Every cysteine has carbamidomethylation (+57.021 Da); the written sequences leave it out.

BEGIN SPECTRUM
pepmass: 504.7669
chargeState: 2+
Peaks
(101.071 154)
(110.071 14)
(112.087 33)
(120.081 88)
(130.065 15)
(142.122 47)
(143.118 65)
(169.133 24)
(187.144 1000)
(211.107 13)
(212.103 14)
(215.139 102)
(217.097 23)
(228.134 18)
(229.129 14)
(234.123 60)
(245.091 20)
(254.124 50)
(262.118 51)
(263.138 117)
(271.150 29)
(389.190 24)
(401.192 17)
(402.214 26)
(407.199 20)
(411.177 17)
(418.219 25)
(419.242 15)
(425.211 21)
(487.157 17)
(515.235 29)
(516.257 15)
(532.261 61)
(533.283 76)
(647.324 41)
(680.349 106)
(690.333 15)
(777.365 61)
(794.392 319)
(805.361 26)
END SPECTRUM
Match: TLNFNRPF (99%)
Mods: none
Chemical formula: C47H69N13O12
Precursor mass error: +0.4 ppm
Intensity explained: 77%
Bonds covered: 5 of 7
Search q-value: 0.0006
Source protein: Serine protease inhibitor A3L (Serpina3l, P05544)
Precursor neutral mass: 1007.519 Da
Peptide ends: one end was not made by the enzyme
Peak annotations:
m/z 263.138: y2
m/z 419.242: y3
m/z 533.283: y4
m/z 680.349: y5
m/z 794.392: y6
m/z 215.139: b2
m/z 402.214: y3-17
m/z 516.257: y4-17
m/z 777.365: y6-17
m/z 389.190: y6-17(2+)
m/z 187.144: a2
m/z 228.134: internal LN
m/z 234.123: internal NF-28
m/z 262.118: internal NF
m/z 271.150: internal NR
m/z 418.219: internal FNR
m/z 532.261: internal NFNR
m/z 112.087: imm R-17
m/z 120.081: imm F

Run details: Species: Rattus norvegicus. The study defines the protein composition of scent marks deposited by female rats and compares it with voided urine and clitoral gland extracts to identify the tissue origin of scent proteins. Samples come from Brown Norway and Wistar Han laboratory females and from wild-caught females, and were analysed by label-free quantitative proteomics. Recorded for this sample: method: nanoLC-MS/MS, data-dependent acquisition, label-free. Enzymatic digestion was performed using trypsin.